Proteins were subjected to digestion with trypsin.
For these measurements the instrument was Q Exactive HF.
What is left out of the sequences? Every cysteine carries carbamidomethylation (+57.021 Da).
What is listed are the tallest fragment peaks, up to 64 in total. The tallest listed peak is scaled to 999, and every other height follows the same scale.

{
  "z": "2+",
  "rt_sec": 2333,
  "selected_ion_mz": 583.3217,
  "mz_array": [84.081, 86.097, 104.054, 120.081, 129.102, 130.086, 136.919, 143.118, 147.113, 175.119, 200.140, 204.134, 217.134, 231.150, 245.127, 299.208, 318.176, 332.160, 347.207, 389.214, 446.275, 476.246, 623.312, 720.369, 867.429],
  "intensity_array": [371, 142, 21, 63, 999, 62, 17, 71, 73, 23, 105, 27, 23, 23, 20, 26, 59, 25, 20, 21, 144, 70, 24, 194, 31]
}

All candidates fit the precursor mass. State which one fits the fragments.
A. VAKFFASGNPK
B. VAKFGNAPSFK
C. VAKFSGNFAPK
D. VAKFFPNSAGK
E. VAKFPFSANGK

E fits best.

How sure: 99%
Marked peaks:
* 129.10 = y(1)-18
* 84.08 = imm(K-17)
* 720.37 = y(7)
* 446.28 = b(4)
* 147.11 = y(1)
* 143.12 = a(2)
* 476.25 = y(5)
* 120.08 = imm(F)
* 130.09 = y(1)-17
* 318.18 = y(3)
* 867.43 = y(8)
* 204.13 = y(2)
* 299.21 = b(3)
* 332.16 = internal PFS
* 623.31 = y(6)
* 389.21 = y(4)
* 347.21 = internal AKF